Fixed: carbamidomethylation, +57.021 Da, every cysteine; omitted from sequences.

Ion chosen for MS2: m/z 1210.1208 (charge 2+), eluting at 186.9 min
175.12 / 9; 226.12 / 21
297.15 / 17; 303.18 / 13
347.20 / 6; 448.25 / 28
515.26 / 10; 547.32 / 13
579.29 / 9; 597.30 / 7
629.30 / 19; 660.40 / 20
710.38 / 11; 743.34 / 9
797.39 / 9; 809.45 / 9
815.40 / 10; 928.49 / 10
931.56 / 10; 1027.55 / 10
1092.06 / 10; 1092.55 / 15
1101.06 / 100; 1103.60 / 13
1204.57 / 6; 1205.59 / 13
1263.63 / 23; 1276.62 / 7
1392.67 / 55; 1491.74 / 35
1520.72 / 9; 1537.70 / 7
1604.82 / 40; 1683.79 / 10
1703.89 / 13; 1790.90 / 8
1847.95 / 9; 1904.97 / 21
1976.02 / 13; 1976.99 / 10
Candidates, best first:
1. FAPQAGGSVLVECGDTAVLVTATR, 99%
Modifications: only the fixed ones
Monoisotopic mass: 2418.2213 Da
Precursor error: +2.4 ppm
Explained intensity: 81%
Order not shown by the fragments: F1-A2, P3-Q4, G14-D15, T16-V18, A22-T23
Peak labels: 175.12 (y1); 226.12 (int PQ); 297.15 (int APQ); 347.20 (y3); 448.25 (y4); 515.26 (b5); 547.32 (y5); 629.30 (b7); 660.40 (y6); 797.39 (b9-H2O); 815.40 (b9); 928.49 (b10); 931.56 (y9); 1027.55 (b11); 1092.06 (y22-H2O^2+); 1092.55 (y22-NH3^2+); 1101.06 (y22^2+); 1103.60 (y11); 1263.63 (y12); 1392.67 (y13); 1491.74 (y14); 1604.82 (y15); 1703.89 (y16); 1847.95 (y18); 1904.97 (y19); 1976.02 (y20)

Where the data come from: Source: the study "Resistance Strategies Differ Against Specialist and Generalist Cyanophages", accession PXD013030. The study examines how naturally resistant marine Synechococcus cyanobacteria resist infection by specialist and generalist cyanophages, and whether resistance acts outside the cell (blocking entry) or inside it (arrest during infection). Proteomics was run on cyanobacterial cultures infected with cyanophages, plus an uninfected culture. Experimental condition: organism: Synechococcus; treatment: cyanophage infection. Protein digestion was performed with trypsin. Precursors were fragmented using HCD; instrument: Q Exactive.